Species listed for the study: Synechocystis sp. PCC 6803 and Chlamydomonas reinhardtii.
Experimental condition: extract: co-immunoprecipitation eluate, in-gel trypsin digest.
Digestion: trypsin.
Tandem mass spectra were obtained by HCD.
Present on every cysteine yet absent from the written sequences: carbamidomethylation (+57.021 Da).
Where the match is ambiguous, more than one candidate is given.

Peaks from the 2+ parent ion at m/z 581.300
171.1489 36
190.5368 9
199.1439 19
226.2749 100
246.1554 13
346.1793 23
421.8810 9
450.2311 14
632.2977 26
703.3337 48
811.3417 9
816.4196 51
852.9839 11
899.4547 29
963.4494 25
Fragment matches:
  246.1554 y2 +AR
  632.2977 y5 +QEE
  703.3337 y6 +A
  816.4196 y7 +L
  963.4494 y8 +M[+15.9949]
  199.1439 b2 +VV
  346.1793 b3 +M[+15.9949]
  899.4547 y8-CH4SO
  171.1489 a2
Sequences that fit:
  VVM[+15.9949]LAQEEAR [99%]
PTMs: oxidation on M3
Molecular formula: C48H84N14O17S
Monoisotopic mass: 1160.5860 Da
Share of listed intensity explained: 64%
Backbone bonds with an ion: 5 of 9
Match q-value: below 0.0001
From protein: Clp R domain-containing protein (CHLRE_43g760497v5, A0A2K3CMT5)
Taxon: Chlamydomonas reinhardtii